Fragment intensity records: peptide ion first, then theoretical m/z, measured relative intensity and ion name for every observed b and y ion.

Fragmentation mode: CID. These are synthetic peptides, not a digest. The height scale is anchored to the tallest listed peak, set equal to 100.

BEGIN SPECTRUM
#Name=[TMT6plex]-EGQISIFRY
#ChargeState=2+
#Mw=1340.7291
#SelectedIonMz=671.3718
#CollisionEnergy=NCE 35
  m/z (Th)         RA Annotation
   338.182          3         y2
   359.213         24         b1
   416.234          5         b2
   485.251          8         y3
   544.293         27         b3
   580.835        100       b8++
   598.335          5         y4
   685.367         11         y5
   744.409         27         b5
   798.451         11         y6
   857.493         32         b6
   926.509          3         y7
   983.531         27         y8
  1004.561         16         b7
END SPECTRUM

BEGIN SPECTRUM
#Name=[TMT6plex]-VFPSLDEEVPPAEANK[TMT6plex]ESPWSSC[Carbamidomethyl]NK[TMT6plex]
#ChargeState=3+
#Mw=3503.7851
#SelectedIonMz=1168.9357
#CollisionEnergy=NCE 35
  m/z (Th)         RA Annotation
   329.239          2         b1
   376.276          1         y1
   476.307          9         b2
   650.349          2         y3
   660.392          2         b4
   737.381          4         y4
   773.476          3         b5
   824.413          5         y5
   840.943          2      y10++
   888.503         18         b6
   897.964          2      y11++
   933.483          9      y12++
   998.004          3      y13++
  1010.493          1         y6
  1017.545          4         b7
  1033.522          2      y14++
  1082.049          6      y15++
  1091.593          5      b16++
  1107.545         14         y7
  1130.575        100      y16++
  1146.588         19         b8
  1156.115          3      b17++
  1180.109          5      y17++
  1194.578         12         y8
  1199.631          7      b18++
  1244.631          6      y18++
  1245.656         32         b9
  1248.157          3      b19++
  1309.152         14      y19++
  1323.620          4         y9
  1341.197          4      b20++
  1342.709          1        b10
  1366.666          6      y20++
  1384.713          1      b21++
  1423.208          3      y21++
  1466.724          2      y22++
  1510.799          2        b12
  1515.250         27      y23++
  1588.784         10      y24++
  1639.842          3        b13
  1680.878          1        y10
  1710.879          1        b14
  1794.921          1        y11
  1865.958          2        y12
END SPECTRUM

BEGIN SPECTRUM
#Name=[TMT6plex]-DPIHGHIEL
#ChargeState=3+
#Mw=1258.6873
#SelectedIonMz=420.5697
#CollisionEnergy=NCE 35
  m/z (Th)         RA Annotation
   132.102          5         y1
   261.145          3         y2
   345.197         29         b1
   346.700         11       b4++
   353.188         10       y6++
   374.229          1         y3
   375.211          1       b5++
   442.250          4         b2
   443.740         20       b6++
   458.256         15       y8++
   500.282         35       b7++
   555.334          9         b3
   564.804        100       b8++
   568.309          3         y5
   705.368          4         y6
END SPECTRUM

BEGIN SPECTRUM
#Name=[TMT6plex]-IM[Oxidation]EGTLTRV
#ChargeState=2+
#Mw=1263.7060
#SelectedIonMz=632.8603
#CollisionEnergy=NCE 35
  m/z (Th)         RA Annotation
   343.254         60         b1
   574.321         80       b8++
   646.388        100         y6
   775.431         20         y7
   777.401         20         b5
   890.485         40         b6
   922.466         40         y8
   991.533         20         b7
END SPECTRUM

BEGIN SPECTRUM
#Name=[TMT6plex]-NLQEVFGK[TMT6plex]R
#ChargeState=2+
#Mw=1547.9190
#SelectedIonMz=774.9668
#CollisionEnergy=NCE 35
  m/z (Th)         RA Annotation
   344.213         60         b1
   457.297         43         b2
   532.377          7         y2
   585.356         40         b3
   589.398         30         y3
   603.364         13       y8++
   687.911         53       b8++
   714.398        100         b4
   736.467         87         y4
   813.467         47         b5
   835.535         77         y5
   960.535         23         b6
   964.578         33         y6
  1017.557          7         b7
  1092.636         50         y7
  1205.720         37         y8
  1374.815         67         b8
END SPECTRUM

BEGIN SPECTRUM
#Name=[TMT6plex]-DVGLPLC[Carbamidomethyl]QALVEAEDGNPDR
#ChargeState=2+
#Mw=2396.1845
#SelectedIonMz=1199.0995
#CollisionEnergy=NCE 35
  m/z (Th)         RA Annotation
   345.197         11         b1
   387.199          5         y3
   444.266         14         b2
   501.287         50         b3
   558.263         72         y5
   614.371         66         b4
   673.290         11         y6
   711.424          5         b5
   802.333          5         y7
   824.508         12         b6
   873.370         39         y8
   892.418          3      y16++
   984.539         16         b7
  1002.412         32         y9
  1027.005          2      y19++
  1101.481         19        y10
  1112.597         14         b8
  1183.634         13         b9
  1214.565         13        y11
  1285.602         18        y12
  1296.718         25        b10
  1395.787         32        b11
  1413.661          8        y13
  1524.829         28        b12
  1573.691         18        y14
  1595.866          7        b13
  1686.775          4        y15
  1724.909          8        b14
  1783.828        100        y16
  1839.936         45        b15
  1896.957          5        b16
  1953.933         13        y18
END SPECTRUM

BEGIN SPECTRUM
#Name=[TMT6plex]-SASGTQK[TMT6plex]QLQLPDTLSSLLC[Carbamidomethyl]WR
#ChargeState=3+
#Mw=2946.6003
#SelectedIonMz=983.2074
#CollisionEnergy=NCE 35
  m/z (Th)         RA Annotation
   317.202          2         b1
   361.198          1         y2
   388.239          3         b2
   475.271          3         b3
   521.229          4         y3
   532.293          1         b4
   559.832          7       b7++
   568.300          3       y9++
   623.861         28       b8++
   625.814          1      y10++
   633.341          3         b5
   634.313          5         y4
   674.340          2      y11++
   680.403         21       b9++
   730.882         11      y12++
   744.433         73      b10++
   747.397          4         y5
   761.399          4         b6
   794.911          1      y13++
   800.975        100      b11++
   834.429          6         y6
   849.501          4      b12++
   851.453          2      y14++
   907.015         54      b13++
   915.483          2      y15++
   921.461         13         y7
   957.538          8      b14++
  1014.081          7      b15++
  1034.545          4         y8
  1057.597          5      b16++
  1094.111          3      y16++
  1101.113          2      b17++
  1118.657          3         b7
  1135.593         30         y9
  1158.141          8      y17++
  1208.665          2      y18++
  1214.197         10      b19++
  1237.175          3      y19++
  1246.716          3         b8
  1250.620          5        y10
  1280.691          9      y20++
  1294.212          2      b20++
  1316.210          7      y21++
  1347.673         74        y11
  1359.800         13         b9
  1387.252          7      b21++
  1460.757         15        y12
  1487.858          3        b10
  1588.815          6        y13
  1600.942          4        b11
  1701.899          3        y14
  1813.022          1        b13
END SPECTRUM

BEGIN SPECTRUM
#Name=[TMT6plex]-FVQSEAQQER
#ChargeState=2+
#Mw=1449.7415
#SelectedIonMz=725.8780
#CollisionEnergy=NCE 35
  m/z (Th)         RA Annotation
   304.162          5         y2
   377.239         78         b1
   380.683          1       y6++
   432.220          7         y3
   476.307         50         b2
   560.279          6         y4
   604.366         65         b3
   631.316         99         y5
   691.398         27         b4
   760.358         16         y6
   820.440        100         b5
   847.390         59         y7
   891.477         51         b6
   975.449         65         y8
  1019.536         47         b7
  1074.517         96         y9
  1147.594         18         b8
  1276.637         47         b9
END SPECTRUM

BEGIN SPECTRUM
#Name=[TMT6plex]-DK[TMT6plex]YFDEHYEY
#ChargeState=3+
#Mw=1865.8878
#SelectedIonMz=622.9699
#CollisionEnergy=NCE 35
  m/z (Th)         RA Annotation
   345.197          3         b1
   474.187          6         y3
   506.797          3       b4++
   564.310        100       b5++
   611.246          9         y4
   628.832         62       b6++
   697.361         85       b7++
   740.289         12         y5
   778.893         26       b8++
   843.414          6       b9++
   855.316          9         y6
END SPECTRUM

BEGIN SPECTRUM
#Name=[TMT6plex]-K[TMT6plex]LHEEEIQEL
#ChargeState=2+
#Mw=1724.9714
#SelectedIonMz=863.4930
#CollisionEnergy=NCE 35
  m/z (Th)         RA Annotation
   548.332         12       b5++
   587.428          6         b1
   612.853         48       b6++
   669.395         39       b7++
   700.512          1         b2
   733.424         80       b8++
   797.946        100       b9++
   837.571          6         b3
   966.614          4         b4
  1026.474          3         y8
  1095.656          3         b5
  1139.558          2         y9
  1224.699          5         b6
  1337.783          9         b7
END SPECTRUM

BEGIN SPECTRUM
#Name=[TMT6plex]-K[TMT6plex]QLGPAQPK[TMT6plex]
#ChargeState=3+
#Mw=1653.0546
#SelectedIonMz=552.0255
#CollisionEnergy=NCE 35
  m/z (Th)         RA Annotation
   237.168         57       y2++
   294.218          6       b1++
   301.197          3       y3++
   358.247         23       b2++
   376.276         46         y1
   385.242          6       y5++
   413.753          6       y6++
   414.789         31       b3++
   443.300         43       b4++
   470.295         17       y7++
   473.328        100         y2
   491.826         14       b5++
   527.345         49       b6++
   534.324         66       y8++
   587.428          6         b1
   591.374         91       b7++
   601.387          6         y3
   639.900          6       b8++
   672.424         11         y4
   715.487          6         b2
   769.477         14         y5
   826.498         17         y6
   828.571          6         b3
   885.592          9         b4
   939.582         23         y7
  1053.682          3         b6
  1181.741          6         b7
END SPECTRUM